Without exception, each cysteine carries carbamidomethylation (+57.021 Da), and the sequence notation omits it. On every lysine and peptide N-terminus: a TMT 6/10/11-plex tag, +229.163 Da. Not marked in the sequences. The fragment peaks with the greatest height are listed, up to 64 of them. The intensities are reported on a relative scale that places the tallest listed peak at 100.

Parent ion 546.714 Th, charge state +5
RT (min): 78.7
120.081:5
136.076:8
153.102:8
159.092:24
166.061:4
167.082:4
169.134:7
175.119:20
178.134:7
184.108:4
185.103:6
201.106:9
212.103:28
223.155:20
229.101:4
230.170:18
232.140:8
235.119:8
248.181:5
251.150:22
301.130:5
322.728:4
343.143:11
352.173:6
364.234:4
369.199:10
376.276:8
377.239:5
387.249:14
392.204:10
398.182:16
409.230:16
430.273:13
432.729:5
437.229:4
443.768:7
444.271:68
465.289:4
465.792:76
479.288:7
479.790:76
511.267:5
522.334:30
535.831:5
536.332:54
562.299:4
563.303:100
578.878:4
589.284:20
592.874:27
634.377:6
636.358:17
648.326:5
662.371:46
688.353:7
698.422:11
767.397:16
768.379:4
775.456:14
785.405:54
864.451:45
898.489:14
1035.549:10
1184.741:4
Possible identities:
  GKENALLPNWLHLPVGYHGR (0.99)
Modifications: only the fixed ones | Calculated monoisotopic mass: 2728.5331 Da | Explained intensity: 53% | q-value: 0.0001 | Protein match: Fumarylacetoacetase (Fah, P35505) | Residues: 143-162 | Neutral mass: 2728.534 Da | Residues whose order the peaks leave open: G1-K2, P8-N9, W10-L11, G16-Y17
Labelled peaks: 479.790 is b5(2+); 444.271 is b4(2+); 785.405 is y7; 536.332 is b6(2+); 212.103 is internal-PN; 592.874 is b7(2+); 159.092 is imm W; 251.150 is internal-LH; 223.155 is internal-LH-CO; 589.284 is y5; 175.119 is y1; 230.170 is cleaved tag; 398.182 is internal-PNW; 387.249 is b3(2+); 898.489 is y8; 698.422 is b9(2+); 369.199 is y3; 1035.549 is y9; 136.076 is imm Y; 232.140 is y2; 688.353 is y6; 185.103 is y3(2+); 352.173 is y3-NH3; 301.130 is internal-NW; 648.326 is internal-PNWLH; 511.267 is internal-LPNW; 1184.741 is b7; 322.728 is b2(2+); 184.108 is internal-PN-CO; 768.379 is y7-NH3; 437.229 is internal-WLH; 364.234 is internal-LHL

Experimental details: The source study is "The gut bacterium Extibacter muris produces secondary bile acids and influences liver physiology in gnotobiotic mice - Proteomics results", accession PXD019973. Taxon: Mus musculus. The sample: material: liver. Digestion protease: trypsin. Run on Q Exactive HF.